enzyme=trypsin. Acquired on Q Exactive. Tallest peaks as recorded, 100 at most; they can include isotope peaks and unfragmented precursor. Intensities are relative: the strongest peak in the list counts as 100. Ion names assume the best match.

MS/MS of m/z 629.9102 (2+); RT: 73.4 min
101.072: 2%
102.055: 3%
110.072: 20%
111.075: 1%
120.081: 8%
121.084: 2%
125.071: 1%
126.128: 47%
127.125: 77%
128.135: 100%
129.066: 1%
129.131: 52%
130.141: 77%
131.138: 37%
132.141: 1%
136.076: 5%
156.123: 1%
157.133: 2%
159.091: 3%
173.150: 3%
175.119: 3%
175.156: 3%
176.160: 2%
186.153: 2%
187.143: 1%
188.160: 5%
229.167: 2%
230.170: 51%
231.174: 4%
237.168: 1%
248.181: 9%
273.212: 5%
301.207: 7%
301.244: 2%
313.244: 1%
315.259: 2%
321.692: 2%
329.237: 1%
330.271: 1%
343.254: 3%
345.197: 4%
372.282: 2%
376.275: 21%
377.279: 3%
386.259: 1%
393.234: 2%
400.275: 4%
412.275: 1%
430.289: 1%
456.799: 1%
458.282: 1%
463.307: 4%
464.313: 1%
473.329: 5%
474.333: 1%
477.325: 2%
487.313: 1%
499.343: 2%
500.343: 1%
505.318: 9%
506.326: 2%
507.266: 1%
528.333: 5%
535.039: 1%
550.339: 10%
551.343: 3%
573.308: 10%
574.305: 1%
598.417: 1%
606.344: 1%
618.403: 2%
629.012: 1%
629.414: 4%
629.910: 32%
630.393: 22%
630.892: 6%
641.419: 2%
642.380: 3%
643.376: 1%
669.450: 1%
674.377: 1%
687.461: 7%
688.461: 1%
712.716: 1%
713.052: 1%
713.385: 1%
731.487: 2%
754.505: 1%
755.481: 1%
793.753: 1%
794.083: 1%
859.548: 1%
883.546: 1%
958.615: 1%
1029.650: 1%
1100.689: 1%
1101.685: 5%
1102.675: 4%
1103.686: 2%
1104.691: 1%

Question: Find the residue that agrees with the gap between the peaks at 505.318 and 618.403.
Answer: They sit 113.085 apart, and that matches leucine or isoleucine (L/I) (residue mass 113.084).

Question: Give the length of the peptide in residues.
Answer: It has 7 residues.

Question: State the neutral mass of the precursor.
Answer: Neutral mass = 2 × (m/z − 1.00728) = 1257.806 Da.

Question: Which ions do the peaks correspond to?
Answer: 376.275 y1, 505.318 y2, 618.403 y3, 731.487 y4, 859.548 y5, 958.615 y6, 301.207 b1, 400.275 b2, 528.333 b3, 641.419 b4, 754.505 b5, 883.546 b6, 487.313 y2-H2O, 273.212 a1, 372.282 a2, 629.910 parent^2, 101.072 immonium Q, 102.055 immonium E, 230.170 cleaved tag, 126.128 tag reporter, 127.125 tag reporter, 128.135 tag reporter, 129.131 tag reporter, 130.141 tag reporter, 131.138 tag reporter, 132.141 tag reporter isotope, 231.174 cleaved tag isotope, 377.279 y1 isotope, 506.326 y2 isotope

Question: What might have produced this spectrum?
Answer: (tmt)-AVQLLEK(tmt)
Posterior probability: 0.99